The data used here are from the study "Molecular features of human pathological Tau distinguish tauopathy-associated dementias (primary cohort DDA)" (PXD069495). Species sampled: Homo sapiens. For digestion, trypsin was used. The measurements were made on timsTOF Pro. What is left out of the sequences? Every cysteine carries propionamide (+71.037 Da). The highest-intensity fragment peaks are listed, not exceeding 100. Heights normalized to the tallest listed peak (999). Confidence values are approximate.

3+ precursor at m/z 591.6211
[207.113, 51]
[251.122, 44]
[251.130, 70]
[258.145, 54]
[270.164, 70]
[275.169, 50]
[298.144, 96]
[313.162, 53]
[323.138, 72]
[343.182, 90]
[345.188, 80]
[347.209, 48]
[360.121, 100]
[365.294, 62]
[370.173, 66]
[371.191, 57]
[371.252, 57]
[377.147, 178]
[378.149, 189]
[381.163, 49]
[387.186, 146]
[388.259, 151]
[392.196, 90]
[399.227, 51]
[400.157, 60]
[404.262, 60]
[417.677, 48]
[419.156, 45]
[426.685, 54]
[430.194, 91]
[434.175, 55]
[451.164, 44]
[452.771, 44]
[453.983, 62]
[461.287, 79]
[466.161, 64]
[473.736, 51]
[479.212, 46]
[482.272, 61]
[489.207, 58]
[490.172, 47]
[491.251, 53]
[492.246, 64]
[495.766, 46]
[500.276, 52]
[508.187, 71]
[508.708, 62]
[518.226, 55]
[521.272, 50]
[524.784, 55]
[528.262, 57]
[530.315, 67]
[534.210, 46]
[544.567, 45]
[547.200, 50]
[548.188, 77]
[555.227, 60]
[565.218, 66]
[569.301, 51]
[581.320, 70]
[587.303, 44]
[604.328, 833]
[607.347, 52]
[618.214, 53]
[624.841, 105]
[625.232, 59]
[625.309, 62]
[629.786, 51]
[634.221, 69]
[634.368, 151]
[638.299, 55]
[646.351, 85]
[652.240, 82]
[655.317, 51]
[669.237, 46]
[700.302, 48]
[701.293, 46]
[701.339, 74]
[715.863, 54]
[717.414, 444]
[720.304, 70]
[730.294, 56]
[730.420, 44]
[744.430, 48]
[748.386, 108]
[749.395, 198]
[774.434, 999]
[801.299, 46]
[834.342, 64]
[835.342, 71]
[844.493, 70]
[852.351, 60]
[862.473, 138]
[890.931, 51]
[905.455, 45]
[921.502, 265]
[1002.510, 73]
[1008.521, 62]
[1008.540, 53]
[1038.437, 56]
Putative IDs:
1. NDFMGSLSFGISELQK (0.99)
Mods: none
Elemental formula: C78H121N19O26S
Monoisotopic mass: 1771.8451 Da
Precursor mass error: -2.0 ppm
Matched intensity: 47%
Bonds covered: 11 of 15
Protein match: Protein kinase C beta type (PRKCB, P05771)
Location: 253-268
Protein's organism: Homo sapiens
Precursor neutral mass: 1771.841 Da
Peaks accounted for: [(258.145, "y2-17"), (275.169, "y2"), (360.121, "b3-17"), (371.191, "internal ELQ"), (377.147, "b3"), (387.186, "internal GISE"), (388.259, "y3"), (451.164, "internal DFMG"), (490.172, "b4-18"), (495.766, "y9-18^2+"), (500.276, "y4-17"), (508.187, "b4"), (547.200, "b5-18"), (548.188, "b5-17"), (565.218, "b5"), (587.303, "y5-17"), (604.328, "y5"), (634.221, "b6-18"), (652.240, "b6"), (717.414, "y6"), (774.434, "y7"), (834.342, "b8-18"), (835.342, "b8-17"), (852.351, "b8"), (921.502, "y8"), (1008.540, "y9"), (1038.437, "b10-18")]